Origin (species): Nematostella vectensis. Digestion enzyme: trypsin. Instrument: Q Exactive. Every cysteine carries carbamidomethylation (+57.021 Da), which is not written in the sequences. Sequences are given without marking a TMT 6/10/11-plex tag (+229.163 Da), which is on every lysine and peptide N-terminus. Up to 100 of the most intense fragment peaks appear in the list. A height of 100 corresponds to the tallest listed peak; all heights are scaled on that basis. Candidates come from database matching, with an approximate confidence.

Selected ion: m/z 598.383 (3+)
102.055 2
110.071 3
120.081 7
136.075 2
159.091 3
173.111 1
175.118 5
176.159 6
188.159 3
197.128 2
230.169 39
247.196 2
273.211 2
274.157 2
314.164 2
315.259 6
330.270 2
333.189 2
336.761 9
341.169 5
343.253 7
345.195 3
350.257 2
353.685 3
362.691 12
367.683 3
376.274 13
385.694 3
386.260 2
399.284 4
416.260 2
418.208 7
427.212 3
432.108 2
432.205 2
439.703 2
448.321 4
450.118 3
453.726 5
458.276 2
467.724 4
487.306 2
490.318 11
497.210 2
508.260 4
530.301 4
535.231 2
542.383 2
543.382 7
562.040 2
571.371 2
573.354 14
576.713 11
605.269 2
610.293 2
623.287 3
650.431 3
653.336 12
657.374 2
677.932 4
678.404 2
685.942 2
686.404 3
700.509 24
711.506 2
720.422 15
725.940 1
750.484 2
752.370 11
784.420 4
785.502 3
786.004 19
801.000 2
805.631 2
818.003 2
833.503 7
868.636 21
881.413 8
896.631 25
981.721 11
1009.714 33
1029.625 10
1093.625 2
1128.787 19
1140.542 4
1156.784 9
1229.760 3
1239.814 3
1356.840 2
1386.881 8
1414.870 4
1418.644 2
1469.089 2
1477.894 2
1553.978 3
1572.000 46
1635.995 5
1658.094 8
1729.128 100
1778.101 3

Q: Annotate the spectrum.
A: y1 at 376.274 | y2 at 490.318 | y4 at 784.420 | y7 at 1093.625 | y8 2+ at 725.940 | b1 at 343.253 | b2 at 700.509 | b3 2+ at 399.284 | b4 at 896.631 | b5 at 1009.714 | b6 at 1156.784 | y3-CH4SO at 573.354 | y4-CH4SO at 720.422 | y5-CH4SO at 833.503 | y7-CH4SO at 1029.625 | y8-CH4SO at 1386.881 | b7-CH4SO at 1239.814 | a1 at 315.259 | a4 at 868.636 | a5 at 981.721 | a6 at 1128.787 | imm F at 120.081 | intact tag at 230.169

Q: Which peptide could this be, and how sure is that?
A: IKPVLFM[Oxidation]NK
Conf.: confident, 99%

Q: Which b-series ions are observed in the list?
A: b1, b2, b3, b4, b5 and b6.

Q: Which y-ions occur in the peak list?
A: y1, y2, y4, y7 and y8.